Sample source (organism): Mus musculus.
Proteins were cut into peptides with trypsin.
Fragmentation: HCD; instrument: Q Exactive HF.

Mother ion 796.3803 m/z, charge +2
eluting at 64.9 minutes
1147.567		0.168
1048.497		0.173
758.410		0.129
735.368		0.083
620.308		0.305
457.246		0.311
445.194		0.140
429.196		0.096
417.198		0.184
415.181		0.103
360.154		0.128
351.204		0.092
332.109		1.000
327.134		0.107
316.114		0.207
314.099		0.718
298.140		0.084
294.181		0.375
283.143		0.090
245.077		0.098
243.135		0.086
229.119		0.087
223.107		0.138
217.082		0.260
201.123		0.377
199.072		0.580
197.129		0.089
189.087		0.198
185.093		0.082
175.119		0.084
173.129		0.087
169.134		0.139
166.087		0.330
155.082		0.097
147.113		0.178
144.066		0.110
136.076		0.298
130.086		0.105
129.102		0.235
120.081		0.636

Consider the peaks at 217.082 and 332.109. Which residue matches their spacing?
The difference is 115.027, which corresponds to aspartate (D), residue mass 115.027.

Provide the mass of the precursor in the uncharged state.
1590.746 Da, which is the difference m/z − 1.00728 multiplied by 2.

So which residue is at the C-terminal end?
K = lysine.

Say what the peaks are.
147.113 is y1 +K, 294.181 is y2 +F, 457.246 is y3 +Y, 620.308 is y4 +Y, 1048.497 is y8, 1147.567 is y9 +V, 217.082 is b2 +DT, 332.109 is b3 +D, 445.194 is b4 +I, 129.102 is y1-H2O, 130.086 is y1-NH3, 199.072 is b2-H2O, 314.099 is b3-H2O, 189.087 is a2, 417.198 is a4, 201.123 is DI-CO internal, 229.119 is DI internal, 245.077 is DE internal, 316.114 is DEA internal, 327.134 is YY internal, 415.181 is VDEA internal, 429.196 is DEAI internal, 120.081 is imm F, 136.076 is imm Y

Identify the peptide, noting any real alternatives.
DTDIVDEAIYYFK, 0.99

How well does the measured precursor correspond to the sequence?
The theoretical value, m/z 796.3800, yields a relative error of +0.4 ppm.

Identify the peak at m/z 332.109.
The ion observed at m/z 332.109 is b3. It represents the first 3 residues (DTD), charge 1+.

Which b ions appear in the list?
b2, b3 and b4.